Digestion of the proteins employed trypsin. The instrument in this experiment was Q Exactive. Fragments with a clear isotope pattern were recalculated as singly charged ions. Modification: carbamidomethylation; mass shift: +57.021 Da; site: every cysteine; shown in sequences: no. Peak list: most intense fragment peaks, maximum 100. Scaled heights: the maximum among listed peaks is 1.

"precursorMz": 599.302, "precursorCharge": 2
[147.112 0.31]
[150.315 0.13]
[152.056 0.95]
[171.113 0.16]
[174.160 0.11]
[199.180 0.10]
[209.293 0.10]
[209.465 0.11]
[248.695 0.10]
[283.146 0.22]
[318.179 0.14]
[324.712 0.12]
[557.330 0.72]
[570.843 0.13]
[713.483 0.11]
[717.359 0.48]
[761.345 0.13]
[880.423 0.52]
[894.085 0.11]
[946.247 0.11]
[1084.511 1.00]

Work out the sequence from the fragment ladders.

Converting the precursor at m/z 599.302 (2+) to neutral mass gives 1196.589 Da.

The y series is read from the C-terminus and starts from water plus a proton (19.018):
y1 147.112: +128.094 = K
y 557.330: +410.218 = an open gap
y 717.359: +160.029 = C(+57.02)
y 880.423: +163.064 = Y
y 1084.511: +204.088 = a gap, perhaps F + G
Difference between MH+ and the last y ion: 113.09 = L/I

b ladder from the N-terminus, baseline proton = 1.007:
b2 171.113: +170.106 = a gap, perhaps A + V, or G + L/I
b3 318.179: +147.066 = F

The complement of y 1084.511 lies 57.02 from b 171.113: G

From these steps alone: LGFYC[410.218]K. Mass does not tell L from I, so L stands for either.

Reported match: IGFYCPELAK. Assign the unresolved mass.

410.218 = PELA (calculated 410.217)
The peptide's calculated mass is 1196.590 Da.

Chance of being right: 99%
Fragment assignments: y1 (147.112) | b2 (171.113) | b3 (318.179) | y5 (557.330) | y6 (717.359) | y7 (880.423) | y9 (1084.511)